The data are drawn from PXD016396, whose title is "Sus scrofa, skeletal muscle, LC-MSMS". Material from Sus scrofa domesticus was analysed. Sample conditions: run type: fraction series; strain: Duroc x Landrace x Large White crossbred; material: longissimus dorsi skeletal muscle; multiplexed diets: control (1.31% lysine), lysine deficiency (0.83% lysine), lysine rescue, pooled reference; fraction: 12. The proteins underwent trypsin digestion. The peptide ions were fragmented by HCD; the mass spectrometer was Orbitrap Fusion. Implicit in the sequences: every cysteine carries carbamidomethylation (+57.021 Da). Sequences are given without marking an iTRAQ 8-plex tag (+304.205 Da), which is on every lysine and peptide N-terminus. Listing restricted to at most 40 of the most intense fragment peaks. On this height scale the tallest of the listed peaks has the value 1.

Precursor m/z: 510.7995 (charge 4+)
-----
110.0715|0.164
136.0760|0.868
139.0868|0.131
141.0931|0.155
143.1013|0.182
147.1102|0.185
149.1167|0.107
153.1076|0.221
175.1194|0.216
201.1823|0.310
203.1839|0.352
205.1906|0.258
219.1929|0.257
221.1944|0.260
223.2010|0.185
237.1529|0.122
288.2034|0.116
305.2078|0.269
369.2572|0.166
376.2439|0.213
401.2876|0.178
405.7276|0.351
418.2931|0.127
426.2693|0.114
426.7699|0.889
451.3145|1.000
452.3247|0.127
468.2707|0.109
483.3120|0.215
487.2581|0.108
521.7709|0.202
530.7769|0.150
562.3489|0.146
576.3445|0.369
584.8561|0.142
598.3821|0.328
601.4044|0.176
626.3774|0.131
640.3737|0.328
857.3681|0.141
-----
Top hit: KDLGEQYFK
Certainty: near certain
Could also be: none
Formula: C73[13C]21H150N21[15N]3O25
Calculated monoisotopic mass: 2039.1820 Da
Mass error: -6.4 ppm
Bonds covered: 7 of 8
Residues whose order the peaks leave open: G4-E5
Explained peaks:
451.31	y1
426.77	b2²⁺
136.08	imm. Y
576.34	b5²⁺
598.38	y2
640.37	b6²⁺
305.21	intact tag
483.31	b3²⁺
369.26	b1²⁺